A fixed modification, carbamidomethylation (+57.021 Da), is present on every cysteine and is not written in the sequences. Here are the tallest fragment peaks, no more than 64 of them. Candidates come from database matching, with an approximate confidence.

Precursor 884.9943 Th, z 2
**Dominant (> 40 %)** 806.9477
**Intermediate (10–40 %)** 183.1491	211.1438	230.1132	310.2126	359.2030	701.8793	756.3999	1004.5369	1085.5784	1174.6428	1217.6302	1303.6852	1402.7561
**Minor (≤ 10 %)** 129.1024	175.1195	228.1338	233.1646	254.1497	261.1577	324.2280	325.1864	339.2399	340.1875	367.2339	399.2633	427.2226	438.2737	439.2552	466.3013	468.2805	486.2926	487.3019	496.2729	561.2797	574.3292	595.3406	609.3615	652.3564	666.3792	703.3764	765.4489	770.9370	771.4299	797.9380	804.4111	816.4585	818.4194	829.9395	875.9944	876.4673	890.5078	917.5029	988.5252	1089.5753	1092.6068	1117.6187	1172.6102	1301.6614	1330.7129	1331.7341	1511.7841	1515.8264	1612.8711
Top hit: GVPIVEGLSTIESKPSR
Confidence: 99%
Other contenders: none close
Modifications: none
Molecular formula: C77H133N21O26
Theoretical neutral mass: 1767.9731 Da
Specificity: one end was not made by the enzyme
Interpreted peaks:
* 175.1195 = y1 +R
* 359.2030 = y3 +PS
* 487.3019 = y4 +K
* 574.3292 = y5 +S
* 703.3764 = y6 +E
* 816.4585 = y7 +I
* 917.5029 = y8 +T
* 1004.5369 = y9 +S
* 1117.6187 = y10 +L
* 1174.6428 = y11 +G
* 1303.6852 = y12 +E
* 1402.7561 = y13 +V
* 701.8793 = y13++
* 1515.8264 = y14 +I
* 806.9477 = y15++ +P
* 254.1497 = b3 +GVP
* 367.2339 = b4 +I
* 466.3013 = b5 +V
* 595.3406 = b6 +E
* 765.4489 = b8 +GL
* 797.9380 = b16++
* 129.1024 = a2
* 339.2399 = a4
* 875.9944 = prec-H2O++
* 183.1491 = internal-PI-CO
* 211.1438 = internal-PI
* 310.2126 = internal-VPI
* 439.2552 = internal-PIVE
* 496.2729 = internal-PIVEG
* 609.3615 = internal-PIVEGL

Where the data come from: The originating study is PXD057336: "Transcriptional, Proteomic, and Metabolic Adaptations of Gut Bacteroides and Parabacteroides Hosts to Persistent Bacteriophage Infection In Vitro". enzyme=trypsin. Recorded with HCD fragmentation (instrument: Orbitrap Exploris 480).